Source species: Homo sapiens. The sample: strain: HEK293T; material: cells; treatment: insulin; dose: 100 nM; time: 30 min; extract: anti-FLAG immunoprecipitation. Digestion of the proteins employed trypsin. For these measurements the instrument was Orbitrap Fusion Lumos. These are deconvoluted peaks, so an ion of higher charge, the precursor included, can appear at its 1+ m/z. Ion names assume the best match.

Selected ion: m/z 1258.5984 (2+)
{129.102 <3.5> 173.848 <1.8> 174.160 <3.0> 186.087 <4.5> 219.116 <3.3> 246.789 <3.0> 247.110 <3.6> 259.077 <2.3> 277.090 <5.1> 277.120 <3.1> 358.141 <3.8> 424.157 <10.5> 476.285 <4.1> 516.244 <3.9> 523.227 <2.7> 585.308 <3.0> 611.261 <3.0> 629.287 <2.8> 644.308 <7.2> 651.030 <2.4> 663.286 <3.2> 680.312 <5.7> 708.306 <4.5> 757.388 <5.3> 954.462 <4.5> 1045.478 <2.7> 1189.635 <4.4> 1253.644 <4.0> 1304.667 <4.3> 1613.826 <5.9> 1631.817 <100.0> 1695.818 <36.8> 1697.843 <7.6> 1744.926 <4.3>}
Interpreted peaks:
476.285 → y4
954.462 → y8
1253.644 → y11 +SVI
1695.818 → y15
186.087 → b2 +GQ
708.306 → b6
1304.667 → y12-CH4SO
1631.817 → y15-CH4SO
644.308 → b6-CH4SO
757.388 → b7-CH4SO
680.312 → a6
424.157 → internal FEM(+15.99)
523.227 → internal FEM(+15.99)V
Candidates:
- GQFEM(+15.99)VIPTEDSVITEM(+15.99)TSTLR [0.90]
Modified residues: oxidation on M5 and oxidation on M17; Formula: C106H174N26O40S2; Calculated monoisotopic mass: 2515.1822 Da; Bonds covered: 6 of 21; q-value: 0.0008; Protein: Dedicator of cytokinesis protein 4 (DOCK4, Q8N1I0); Location: 73-94; Taxon: Homo sapiens; Observed mass: 2515.182 Da; Stretches of unproven order: G1-Q2, F3-V6, P8-D11, S12-I14, T15-T18, S19-R22